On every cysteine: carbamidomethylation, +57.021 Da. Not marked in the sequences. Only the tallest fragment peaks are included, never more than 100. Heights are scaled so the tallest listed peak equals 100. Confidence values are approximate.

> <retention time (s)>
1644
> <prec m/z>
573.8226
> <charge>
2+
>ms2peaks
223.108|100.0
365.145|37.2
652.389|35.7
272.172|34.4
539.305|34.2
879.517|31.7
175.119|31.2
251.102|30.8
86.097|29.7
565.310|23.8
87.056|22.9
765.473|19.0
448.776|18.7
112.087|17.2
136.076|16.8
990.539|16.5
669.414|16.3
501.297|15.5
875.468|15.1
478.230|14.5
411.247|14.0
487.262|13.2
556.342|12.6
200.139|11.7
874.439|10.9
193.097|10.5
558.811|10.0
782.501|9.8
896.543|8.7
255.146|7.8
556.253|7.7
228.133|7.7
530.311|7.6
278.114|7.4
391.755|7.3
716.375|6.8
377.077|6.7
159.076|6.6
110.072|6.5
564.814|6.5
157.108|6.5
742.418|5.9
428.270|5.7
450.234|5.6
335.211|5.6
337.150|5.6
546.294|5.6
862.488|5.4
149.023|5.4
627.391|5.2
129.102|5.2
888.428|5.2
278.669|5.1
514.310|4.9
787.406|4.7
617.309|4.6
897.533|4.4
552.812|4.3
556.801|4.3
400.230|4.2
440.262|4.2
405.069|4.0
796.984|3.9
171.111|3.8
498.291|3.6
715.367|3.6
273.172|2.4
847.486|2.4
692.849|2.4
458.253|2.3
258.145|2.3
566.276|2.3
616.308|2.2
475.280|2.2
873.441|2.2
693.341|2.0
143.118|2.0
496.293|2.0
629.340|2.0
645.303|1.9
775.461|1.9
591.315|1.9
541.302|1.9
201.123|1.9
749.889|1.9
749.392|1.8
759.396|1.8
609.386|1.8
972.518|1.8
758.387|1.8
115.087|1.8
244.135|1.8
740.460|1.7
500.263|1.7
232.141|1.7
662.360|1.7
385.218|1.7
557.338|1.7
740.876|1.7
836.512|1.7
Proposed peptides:
- SYNLLQRPR, probability 0.99
Calculated monoisotopic mass: 1145.6305 Da
Bond coverage: 8 of 8
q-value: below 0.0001
Protein: Cytochrome bc1 complex cytochrome b subunit (qcrB, Q0RFJ4)
Protein positions: 367-375
Neutral mass: 1145.631 Da
Marked peaks: immonium L/I at 86.097 | immonium N at 87.056 | immonium R-NH3 at 112.087 | immonium Y at 136.076 | y1-H2O at 157.108 | y1 at 175.119 | int(NL-CO) at 200.139 | a2 at 223.108 | int(NL) at 228.133 | b2 at 251.102 | y2-NH3 at 255.146 | y2 at 272.172 | int(YN) at 278.114 | y4(2+) at 278.669 | y5(2+) at 335.211 | a3 at 337.150 | b3 at 365.145 | y6(2+) at 391.755 | y3-NH3 at 411.247 | y3 at 428.270 | y7-NH3(2+) at 440.262 | y7(2+) at 448.776 | a4 at 450.234 | b4 at 478.230 | y8(2+) at 530.311 | y4-NH3 at 539.305 | precursor-H2O(2+) at 564.814 | precursor-NH3(2+) at 565.310 | b5 at 591.315 | y5-NH3 at 652.389 | y5 at 669.414 | y6-NH3 at 765.473 | y6 at 782.501 | b7 at 875.468 | y7-NH3 at 879.517 | y7 at 896.543 | b8 at 972.518

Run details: The sample derives from Frankia alni ACN14a. Recorded for this sample: strain: ACN14a. Protein cleavage by trypsin. Acquisition was done on Q Exactive.